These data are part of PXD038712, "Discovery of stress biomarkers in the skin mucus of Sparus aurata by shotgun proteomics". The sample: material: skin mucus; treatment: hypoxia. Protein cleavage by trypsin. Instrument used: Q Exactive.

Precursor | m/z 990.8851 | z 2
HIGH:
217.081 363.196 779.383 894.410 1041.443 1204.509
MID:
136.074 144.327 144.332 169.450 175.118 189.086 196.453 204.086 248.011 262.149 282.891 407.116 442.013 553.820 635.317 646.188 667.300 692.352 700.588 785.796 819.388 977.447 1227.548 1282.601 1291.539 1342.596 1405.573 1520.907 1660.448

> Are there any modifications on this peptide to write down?
Yes, it is modified: oxidation on M9.

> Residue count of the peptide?
17 residues in total.

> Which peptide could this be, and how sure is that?
SEEDDNSYM[+15.9949]DSSEITSR - almost certain

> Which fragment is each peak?
175.118 is y1 +R; 262.149 is y2 +S; 363.196 is y3 +T; 692.352 is y6 +SEI; 779.383 is y7 +S; 894.410 is y8 +D; 1041.443 is y9 +M[+15.9949]; 1204.509 is y10 +Y; 1291.539 is y11 +S; 1405.573 is y12 +N; 217.081 is b2 +SE; 977.447 is y9-CH4SO; 1227.548 is y11-CH4SO; 189.086 is a2; 136.074 is Y immonium

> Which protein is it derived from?
Complement C3-like (LOC115582874, A0A671YQN5), residues 742 to 758 (other genes whose proteins hold it: 2).